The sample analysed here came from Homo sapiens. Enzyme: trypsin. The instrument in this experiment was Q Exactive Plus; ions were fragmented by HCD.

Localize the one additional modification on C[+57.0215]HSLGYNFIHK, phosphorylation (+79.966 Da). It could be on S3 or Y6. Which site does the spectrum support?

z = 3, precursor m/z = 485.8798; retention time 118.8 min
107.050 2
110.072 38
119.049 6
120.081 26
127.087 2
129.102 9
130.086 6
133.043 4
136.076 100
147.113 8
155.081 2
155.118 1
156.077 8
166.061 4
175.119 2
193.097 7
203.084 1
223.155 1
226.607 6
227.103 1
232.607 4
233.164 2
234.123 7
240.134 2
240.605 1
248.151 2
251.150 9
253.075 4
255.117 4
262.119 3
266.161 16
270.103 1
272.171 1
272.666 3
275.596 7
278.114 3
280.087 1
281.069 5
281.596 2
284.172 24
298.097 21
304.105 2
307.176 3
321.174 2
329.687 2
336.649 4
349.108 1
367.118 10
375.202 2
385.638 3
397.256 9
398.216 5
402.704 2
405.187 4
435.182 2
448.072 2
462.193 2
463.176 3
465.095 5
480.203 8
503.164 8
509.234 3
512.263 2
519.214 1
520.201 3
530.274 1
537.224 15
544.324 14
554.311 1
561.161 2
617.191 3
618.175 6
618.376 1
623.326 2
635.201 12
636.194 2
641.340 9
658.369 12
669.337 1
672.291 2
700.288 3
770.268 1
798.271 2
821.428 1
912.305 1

So it is S3: C[+57.0215]HS[+79.9663]LGYNFIHK. Fits S3, not Y6: b3 at 465.095, b5 at 635.201 and y6 at 821.428.

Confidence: 99%
Peak assignments: 110.07 imm. H, 120.08 imm. F, 129.10 y1-H2O, 130.09 y1-NH3, 133.04 a1, 136.08 imm. Y, 147.11 y1, 223.16 int. IH-CO, 234.12 int. NF-CO, 240.61 b4-H3PO4++, 251.15 int. IH, 262.12 int. NF, 266.16 y2-H2O, 270.10 a2, 272.67 y4++, 278.11 int. YN, 280.09 b2-H2O, 284.17 y2, 298.10 b2, 321.17 y5-NH3++, 329.69 y5++, 367.12 b3-H3PO4, 375.20 int. NFI, 397.26 y3, 398.22 int. FIH, 402.70 y6-NH3++, 465.10 b3, 480.20 prec-NH3+++, 512.26 int. NFIH, 537.22 b5-H3PO4, 544.32 y4, 617.19 b5-H2O, 635.20 b5, 641.34 y5-NH3, 658.37 y5, 700.29 b6-H3PO4, 770.27 a6, 798.27 b6, 821.43 y6, 912.31 b7